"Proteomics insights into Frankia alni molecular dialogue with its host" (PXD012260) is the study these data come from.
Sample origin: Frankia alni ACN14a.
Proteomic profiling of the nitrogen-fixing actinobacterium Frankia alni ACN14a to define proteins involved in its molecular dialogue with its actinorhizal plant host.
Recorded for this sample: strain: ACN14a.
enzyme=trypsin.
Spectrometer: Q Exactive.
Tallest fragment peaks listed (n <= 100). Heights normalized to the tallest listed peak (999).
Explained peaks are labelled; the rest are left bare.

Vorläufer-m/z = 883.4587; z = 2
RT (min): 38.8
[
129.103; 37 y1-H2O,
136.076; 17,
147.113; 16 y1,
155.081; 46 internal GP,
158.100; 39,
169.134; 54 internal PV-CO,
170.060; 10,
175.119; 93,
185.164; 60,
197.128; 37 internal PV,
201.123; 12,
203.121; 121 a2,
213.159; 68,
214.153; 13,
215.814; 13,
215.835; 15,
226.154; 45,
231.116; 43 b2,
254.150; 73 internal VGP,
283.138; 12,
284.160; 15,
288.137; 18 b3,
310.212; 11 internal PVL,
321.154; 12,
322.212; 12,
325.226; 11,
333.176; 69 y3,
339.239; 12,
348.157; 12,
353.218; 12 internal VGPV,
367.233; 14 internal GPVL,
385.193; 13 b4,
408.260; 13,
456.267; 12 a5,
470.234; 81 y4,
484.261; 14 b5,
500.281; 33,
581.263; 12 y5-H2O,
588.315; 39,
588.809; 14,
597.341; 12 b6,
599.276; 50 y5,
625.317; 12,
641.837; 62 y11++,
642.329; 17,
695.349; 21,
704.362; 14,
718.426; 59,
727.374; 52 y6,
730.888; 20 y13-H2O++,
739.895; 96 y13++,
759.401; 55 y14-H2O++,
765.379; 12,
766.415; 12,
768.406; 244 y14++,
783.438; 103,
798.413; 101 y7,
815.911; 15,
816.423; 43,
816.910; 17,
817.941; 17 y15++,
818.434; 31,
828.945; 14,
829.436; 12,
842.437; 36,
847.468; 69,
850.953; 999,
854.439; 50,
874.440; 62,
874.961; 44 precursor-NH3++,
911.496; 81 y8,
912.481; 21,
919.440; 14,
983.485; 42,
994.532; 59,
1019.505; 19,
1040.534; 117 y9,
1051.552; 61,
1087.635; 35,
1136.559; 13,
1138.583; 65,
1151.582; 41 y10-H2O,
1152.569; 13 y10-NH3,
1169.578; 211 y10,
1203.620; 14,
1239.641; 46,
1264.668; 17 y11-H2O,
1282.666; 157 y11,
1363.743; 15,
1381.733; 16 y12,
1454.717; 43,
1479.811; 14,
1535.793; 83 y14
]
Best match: MVGPVLEEIAKEHGEK (confidence 99%)
PTMs: none
Theoretical neutral mass: 1764.9080 Da
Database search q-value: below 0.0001
Protein match: Thioredoxin (trxA, Q0RAP5)
Position in protein: 37-52
Neutral mass: 1764.903 Da
Apparently also in the isolation window: IVVSGATSGPNPPAELTR, charge 2, m/z 883.48; its peaks: 175.119 -> y1 | 213.159 -> b2 | 783.438 -> y7 | 994.532 -> y9 | 1051.552 -> y10 | 1138.583 -> y11 | 1454.717 -> y15